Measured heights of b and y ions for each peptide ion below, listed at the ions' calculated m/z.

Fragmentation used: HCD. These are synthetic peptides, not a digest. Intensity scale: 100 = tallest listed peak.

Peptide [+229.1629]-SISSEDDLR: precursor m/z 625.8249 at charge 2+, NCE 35
175.119,15% [y1]
288.203,100% [y2]
317.202,9% [b1]
403.230,8% [y3]
430.286,6% [b2]
517.318,3% [b3]
518.257,1% [y4]
604.350,2% [b4]
733.393,2% [b5]
821.364,1% [y7]
848.420,5% [b6]
934.448,1% [y8]
963.447,18% [b7]

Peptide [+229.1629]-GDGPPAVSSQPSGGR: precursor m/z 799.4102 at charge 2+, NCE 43
175.119,20% [y1]
232.140,3% [y2]
287.192,13% [b1]
289.162,8% [y3]
376.194,2% [y4]
402.219,100% [b2]
459.240,46% [b3]
473.247,34% [y5]
556.293,24% [b4]
570.294,4% [y12^2]
601.305,5% [y6]
653.346,3% [b5]
688.337,9% [y7]
724.383,44% [b6]
775.369,14% [y8]
823.451,17% [b7]
874.438,9% [y9]
910.483,6% [b8]
945.475,5% [y10]
997.515,5% [b9]
1042.528,13% [y11]
1125.574,6% [b10]
1139.580,12% [y12]
1196.602,48% [y13]
1311.629,2% [y14]
1423.702,3% [b14]

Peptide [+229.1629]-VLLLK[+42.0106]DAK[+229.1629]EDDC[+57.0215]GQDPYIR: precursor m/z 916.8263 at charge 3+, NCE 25
175.119,8% [y1]
329.239,9% [b1]
442.323,6% [b2]
548.319,100% [y4]
555.407,6% [b3]
668.491,4% [b4]
691.463,7% [b8^2]
755.984,4% [b9^2]
813.498,14% [b10^2]
838.596,2% [b5]
848.426,2% [y7]
871.011,28% [b11^2]
898.428,29% [y13^2]
951.026,2% [b12^2]
953.623,15% [b6]
955.941,3% [y14^2]
1008.457,8% [y8]
1040.994,2% [y15^2]
1043.566,2% [b14^2]
1097.536,3% [y16^2]
1101.080,91% [b15^2]
1123.484,4% [y9]
1154.078,4% [y17^2]
1210.620,4% [y18^2]
1231.138,4% [b17^2]

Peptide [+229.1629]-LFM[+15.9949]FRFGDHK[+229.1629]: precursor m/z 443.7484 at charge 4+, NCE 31
257.171,47% [y2^2]
314.684,3% [y3^2]
343.195,3% [y4^2]
343.254,16% [b1]
376.276,100% [y1]
379.212,3% [y7^3]
416.729,10% [y5^2]
466.239,9% [b9^3]
470.767,3% [b5^2]
477.246,4% [y9^3]
490.323,20% [b2]
494.780,2% [y6^2]
513.335,8% [y2]
568.314,7% [y7^2]
572.812,4% [b7^2]
630.326,83% [b8^2]
637.358,3% [b3]
641.832,2% [y8^2]
685.383,1% [y4]
698.855,1% [b9^2]
715.366,5% [y9^2]

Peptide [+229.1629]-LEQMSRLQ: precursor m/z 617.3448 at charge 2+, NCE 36
147.076,41% [y1]
260.160,16% [y2]
343.254,39% [b1]
472.297,44% [b2]
487.768,100% [b6^2]
503.294,9% [y4]
544.310,16% [b7^2]
600.355,82% [b3]
634.334,15% [y5]
731.396,54% [b4]
762.393,37% [y6]
818.428,36% [b5]
891.435,64% [y7]

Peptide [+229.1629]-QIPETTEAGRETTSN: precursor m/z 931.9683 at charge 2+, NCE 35
220.093,1% [y2]
358.229,100% [b1]
471.313,63% [b2]
656.857,6% [b10^2]
696.815,2% [y13^2]
697.408,8% [b4]
721.378,4% [b11^2]
764.353,2% [y7]
771.902,2% [b12^2]
798.456,5% [b5]
835.390,10% [y8]
865.942,6% [b14^2]
899.504,5% [b6]
964.433,2% [y9]
1028.546,9% [b7]
1065.481,3% [y10]
1099.583,3% [b8]
1156.605,3% [b9]
1166.528,8% [y11]
1295.571,5% [y12]
1392.624,52% [y13]
1505.708,10% [y14]

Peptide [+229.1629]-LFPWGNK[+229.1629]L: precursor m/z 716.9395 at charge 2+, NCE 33
343.254,78% [b1]
423.755,1% [y5^2]
472.282,10% [y6^2]
489.360,5% [y2]
490.323,100% [b2]
545.816,15% [y7^2]
587.375,3% [b3]
603.403,5% [y3]
651.392,17% [b7^2]
773.455,5% [b4]
830.476,6% [b5]
846.503,10% [y5]
943.556,93% [y6]
1090.625,34% [y7]

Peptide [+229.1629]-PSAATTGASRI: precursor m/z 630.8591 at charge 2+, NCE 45
132.102,6% [y1]
288.203,14% [y2]
327.223,6% [b1]
375.235,10% [y3]
414.255,70% [b2]
446.272,7% [y4]
485.292,85% [b3]
503.294,17% [y5]
556.329,100% [b4]
565.312,29% [b10^2]
604.341,15% [y6]
657.377,47% [b5]
705.389,12% [y7]
758.425,29% [b6]
776.426,15% [y8]
815.446,54% [b7]
847.463,16% [y9]
886.483,26% [b8]
934.495,19% [y10]

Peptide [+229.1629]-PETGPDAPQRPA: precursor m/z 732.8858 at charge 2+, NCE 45
187.108,21% [y2]
327.223,1% [b1]
343.209,6% [y3]
456.266,26% [b2]
471.267,3% [y4]
557.313,15% [b3]
568.320,25% [y5]
614.335,16% [b4]
639.357,100% [y6]
639.836,3% [b10^2]
711.387,2% [b5]
826.414,69% [b6]
851.437,5% [y8]
897.452,23% [b7]
908.458,7% [y9]
994.504,1% [b8]
1009.506,12% [y10]
1122.563,4% [b9]
1138.549,3% [y11]

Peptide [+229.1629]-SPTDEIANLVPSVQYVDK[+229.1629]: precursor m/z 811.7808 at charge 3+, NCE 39
317.202,8% [b1]
376.276,49% [y1]
491.303,28% [y2]
515.303,4% [b3]
582.827,7% [y8^2]
590.371,27% [y3]
630.330,29% [b4]
753.434,27% [y4]
759.372,100% [b5]
872.456,29% [b6]
881.493,15% [y5]
943.493,30% [b7]
1057.536,48% [b8]
1067.593,6% [y7]
1164.646,60% [y8]
1170.620,15% [b9]
1269.689,6% [b10]

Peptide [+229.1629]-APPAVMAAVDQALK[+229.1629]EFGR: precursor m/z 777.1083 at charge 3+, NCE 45
175.119,30% [y1]
232.140,8% [y2]
301.207,100% [b1]
379.209,30% [y3]
398.260,18% [b2]
508.251,10% [y4]
566.350,69% [b4]
589.348,17% [y8^2]
665.418,79% [b5]
696.396,4% [y10^2]
731.914,4% [y11^2]
767.433,6% [y12^2]
796.459,13% [b6]
832.953,3% [y13^2]
865.509,8% [y5]
867.496,8% [b7]
938.533,3% [b8]
966.532,3% [y16^2]
978.593,7% [y6]
1049.630,12% [y7]
1177.689,22% [y8]
1292.716,13% [y9]
1391.784,7% [y10]
1462.822,6% [y11]
1533.859,10% [y12]
1664.899,6% [y13]